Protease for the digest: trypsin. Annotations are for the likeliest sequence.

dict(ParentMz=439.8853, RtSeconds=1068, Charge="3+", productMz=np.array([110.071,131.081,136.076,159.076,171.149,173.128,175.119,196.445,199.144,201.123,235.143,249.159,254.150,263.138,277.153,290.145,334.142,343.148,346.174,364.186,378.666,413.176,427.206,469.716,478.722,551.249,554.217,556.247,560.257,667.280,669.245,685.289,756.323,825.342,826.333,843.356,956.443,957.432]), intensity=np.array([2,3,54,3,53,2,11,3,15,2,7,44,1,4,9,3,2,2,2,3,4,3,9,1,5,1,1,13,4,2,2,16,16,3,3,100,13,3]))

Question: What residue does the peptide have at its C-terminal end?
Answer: Arginine, i.e. R.

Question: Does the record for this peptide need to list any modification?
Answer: None to report.

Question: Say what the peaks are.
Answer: imm. H at 110.071 | internal SA-CO at 131.081 | imm. Y at 136.076 | internal SA at 159.076 | a2 at 171.149 | internal LS-CO at 173.128 | y1 at 175.119 | b2 at 199.144 | internal LS at 201.123 | internal VY-CO at 235.143 | internal YL-CO at 249.159 | internal VY at 263.138 | internal YL at 277.153 | y2 at 290.145 | y5-H2O²⁺ at 334.142 | y5²⁺ at 343.148 | internal YLS-H2O at 346.174 | internal YLS at 364.186 | y6²⁺ at 378.666 | y7-H2O²⁺ at 413.176 | y3 at 427.206 | y8-H2O²⁺ at 469.716 | y8²⁺ at 478.722 | y9-H2O²⁺ at 551.249 | y4 at 556.247 | y9²⁺ at 560.257 | y5-H2O at 667.280 | y5 at 685.289 | y6 at 756.323 | y7-H2O at 825.342 | y7-NH3 at 826.333 | y7 at 843.356 | y8 at 956.443

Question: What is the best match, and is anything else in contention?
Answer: VVYLSAEEHDR
Chance of being right: 99%

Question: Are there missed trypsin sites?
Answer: No.